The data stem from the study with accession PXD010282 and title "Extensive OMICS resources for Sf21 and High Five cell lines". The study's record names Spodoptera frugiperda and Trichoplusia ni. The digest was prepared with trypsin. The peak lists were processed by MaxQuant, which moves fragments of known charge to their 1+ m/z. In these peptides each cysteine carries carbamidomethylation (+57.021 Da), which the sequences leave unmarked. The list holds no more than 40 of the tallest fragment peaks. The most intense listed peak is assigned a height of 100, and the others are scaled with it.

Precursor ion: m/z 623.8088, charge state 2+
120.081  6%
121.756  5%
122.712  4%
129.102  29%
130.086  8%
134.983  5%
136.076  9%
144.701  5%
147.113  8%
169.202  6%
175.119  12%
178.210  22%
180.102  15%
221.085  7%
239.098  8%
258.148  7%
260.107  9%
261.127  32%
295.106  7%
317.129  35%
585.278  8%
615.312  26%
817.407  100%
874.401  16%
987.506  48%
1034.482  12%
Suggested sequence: MQGLPTSDEIR
Probability: 90%
Molecular formula: C51H87N15O19S
Source protein: NudC domain-containing protein 3 (LOC113492086, A0A7E5VA71)
Measured neutral mass: 1245.603 Da
Fragment ions: 175.119 y1+, 260.107 b2+, 317.129 b3+, 817.407 y7+, 987.506 y9+